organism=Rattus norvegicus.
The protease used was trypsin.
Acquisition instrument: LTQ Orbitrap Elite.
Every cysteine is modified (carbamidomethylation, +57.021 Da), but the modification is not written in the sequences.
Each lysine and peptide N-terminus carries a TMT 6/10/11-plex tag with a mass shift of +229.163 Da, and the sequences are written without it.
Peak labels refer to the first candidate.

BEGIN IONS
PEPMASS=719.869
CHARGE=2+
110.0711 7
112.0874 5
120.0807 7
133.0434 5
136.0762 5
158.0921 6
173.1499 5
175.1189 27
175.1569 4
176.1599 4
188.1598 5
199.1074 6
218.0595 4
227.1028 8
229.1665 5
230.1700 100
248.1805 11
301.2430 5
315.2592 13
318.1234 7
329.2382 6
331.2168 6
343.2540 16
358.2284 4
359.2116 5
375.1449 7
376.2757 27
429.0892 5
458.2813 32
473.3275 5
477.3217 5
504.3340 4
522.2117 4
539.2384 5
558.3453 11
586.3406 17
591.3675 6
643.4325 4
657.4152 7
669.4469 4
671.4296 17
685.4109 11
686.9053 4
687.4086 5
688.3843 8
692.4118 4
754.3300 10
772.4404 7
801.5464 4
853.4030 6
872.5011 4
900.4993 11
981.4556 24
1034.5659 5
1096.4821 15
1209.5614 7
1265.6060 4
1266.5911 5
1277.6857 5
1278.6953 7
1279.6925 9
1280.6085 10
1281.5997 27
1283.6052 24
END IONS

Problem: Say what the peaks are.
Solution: 175.1189 (y1) | 539.2384 (y4) | 754.3300 (y6) | 853.4030 (y7) | 981.4556 (y8) | 1096.4821 (y9) | 343.2540 (b1) | 458.2813 (b2) | 586.3406 (b3) | 685.4109 (b4) | 772.4404 (b5) | 900.4993 (b6) | 158.0921 (y1-NH3) | 318.1234 (y2-NH3) | 375.1449 (y3-NH3) | 522.2117 (y4-NH3) | 315.2592 (a1) | 558.3453 (a3) | 657.4152 (a4) | 872.5011 (a6) | 112.0874 (immonium R-NH3) | 120.0807 (immonium F) | 133.0434 (immonium C(cam)) | 230.1700 (cleaved tag)

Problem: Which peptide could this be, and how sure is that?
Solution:
- LDQVSQFGCR (very strong, 99%)

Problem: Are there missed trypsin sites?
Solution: None.

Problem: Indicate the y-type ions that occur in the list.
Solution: y1, y4, y6, y7, y8 and y9.

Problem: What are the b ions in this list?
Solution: b1, b2, b3, b4, b5 and b6.